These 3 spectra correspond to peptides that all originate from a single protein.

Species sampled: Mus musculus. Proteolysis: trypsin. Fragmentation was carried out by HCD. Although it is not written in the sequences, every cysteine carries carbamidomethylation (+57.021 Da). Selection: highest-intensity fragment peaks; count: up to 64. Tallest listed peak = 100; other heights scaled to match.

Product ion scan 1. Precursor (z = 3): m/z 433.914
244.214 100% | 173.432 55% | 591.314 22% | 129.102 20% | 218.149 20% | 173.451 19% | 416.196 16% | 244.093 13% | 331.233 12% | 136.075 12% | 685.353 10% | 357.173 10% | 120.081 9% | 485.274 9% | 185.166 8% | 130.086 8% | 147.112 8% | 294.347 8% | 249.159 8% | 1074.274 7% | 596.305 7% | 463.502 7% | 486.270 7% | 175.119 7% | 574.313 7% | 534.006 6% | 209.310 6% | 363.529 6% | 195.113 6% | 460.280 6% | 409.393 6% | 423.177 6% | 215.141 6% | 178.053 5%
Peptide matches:
* KVQELQNEIAK	0.99
Marked peaks:
244.214 100% none | 173.432 55% none | 591.314 22% none | 129.102 20% y1-H2O | 218.149 20% y2 | 173.451 19% none | 416.196 16% none | 244.093 13% none | 331.233 12% y3 | 136.075 12% none | 685.353 10% y6-NH3 | 357.173 10% none | 120.081 9% none | 485.274 9% b4 | 185.166 8% none | 130.086 8% y1-NH3 | 147.112 8% y1 | 294.347 8% none | 249.159 8% none | 1074.274 7% none | 596.305 7% none | 463.502 7% none | 486.270 7% none | 175.119 7% none | 574.313 7% y5 | 534.006 6% none | 209.310 6% none | 363.529 6% none | 195.113 6% none | 460.280 6% y4 | 409.393 6% none | 423.177 6% none | 215.141 6% none | 178.053 5% none

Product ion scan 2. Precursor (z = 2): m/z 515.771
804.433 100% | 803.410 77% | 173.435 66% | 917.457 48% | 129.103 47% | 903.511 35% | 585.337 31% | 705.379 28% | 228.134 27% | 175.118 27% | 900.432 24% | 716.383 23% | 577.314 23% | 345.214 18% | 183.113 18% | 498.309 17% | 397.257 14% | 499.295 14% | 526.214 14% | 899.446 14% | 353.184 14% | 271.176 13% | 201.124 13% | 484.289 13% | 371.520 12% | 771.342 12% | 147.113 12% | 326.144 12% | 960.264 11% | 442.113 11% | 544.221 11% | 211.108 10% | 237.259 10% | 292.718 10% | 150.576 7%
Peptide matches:
* INSMTSHLK	0.99
Marked peaks:
804.433 100% none | 803.410 77% y7 | 173.435 66% none | 917.457 48% y8 | 129.103 47% y1-H2O | 903.511 35% none | 585.337 31% y5 | 705.379 28% none | 228.134 27% b2 | 175.118 27% none | 900.432 24% y8-NH3 | 716.383 23% y6 | 577.314 23% none | 345.214 18% none | 183.113 18% none | 498.309 17% none | 397.257 14% y3 | 499.295 14% none | 526.214 14% none | 899.446 14% y8-H2O | 353.184 14% none | 271.176 13% none | 201.124 13% none | 484.289 13% y4 | 371.520 12% none | 771.342 12% b7 | 147.113 12% y1 | 326.144 12% none | 960.264 11% none | 442.113 11% none | 544.221 11% none | 211.108 10% b2-NH3 | 237.259 10% none | 292.718 10% none | 150.576 7% none

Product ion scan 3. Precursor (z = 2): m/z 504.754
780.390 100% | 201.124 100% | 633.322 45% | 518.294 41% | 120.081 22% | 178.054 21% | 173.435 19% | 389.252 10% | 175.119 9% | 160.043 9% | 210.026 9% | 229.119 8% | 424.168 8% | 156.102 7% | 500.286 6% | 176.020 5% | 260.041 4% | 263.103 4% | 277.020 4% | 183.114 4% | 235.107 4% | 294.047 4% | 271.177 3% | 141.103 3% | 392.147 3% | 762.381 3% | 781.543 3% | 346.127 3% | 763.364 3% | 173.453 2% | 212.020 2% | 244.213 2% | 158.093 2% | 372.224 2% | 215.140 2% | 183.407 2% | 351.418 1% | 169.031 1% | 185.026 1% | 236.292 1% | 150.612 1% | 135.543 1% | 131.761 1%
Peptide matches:
* DIFDETLR	0.99
Marked peaks:
780.390 100% y6 | 201.124 100% a2 | 633.322 45% y5 | 518.294 41% y4 | 120.081 22% F immonium | 178.054 21% none | 173.435 19% none | 389.252 10% y3 | 175.119 9% y1 | 160.043 9% none | 210.026 9% none | 229.119 8% b2 | 424.168 8% none | 156.102 7% none | 500.286 6% y4-H2O | 176.020 5% none | 260.041 4% none | 263.103 4% internal FD | 277.020 4% none | 183.114 4% none | 235.107 4% internal FD-CO | 294.047 4% none | 271.177 3% y2-NH3 | 141.103 3% none | 392.147 3% internal FDE | 762.381 3% y6-H2O | 781.543 3% none | 346.127 3% internal DET | 763.364 3% y6-NH3 | 173.453 2% none | 212.020 2% none | 244.213 2% none | 158.093 2% y1-NH3 | 372.224 2% y3-NH3 | 215.140 2% internal TL | 183.407 2% none | 351.418 1% none | 169.031 1% none | 185.026 1% none | 236.292 1% none | 150.612 1% none | 135.543 1% none | 131.761 1% none

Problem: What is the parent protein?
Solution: Coiled-coil domain-containing protein 39 (Ccdc39, Q9D5Y1).

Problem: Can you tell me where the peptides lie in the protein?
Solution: INSMTSHLK (52-60), DIFDETLR (338-345), KVQELQNEIAK (405-415).

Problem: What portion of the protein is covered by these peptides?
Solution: 28 of 937 amino acid residues (3%).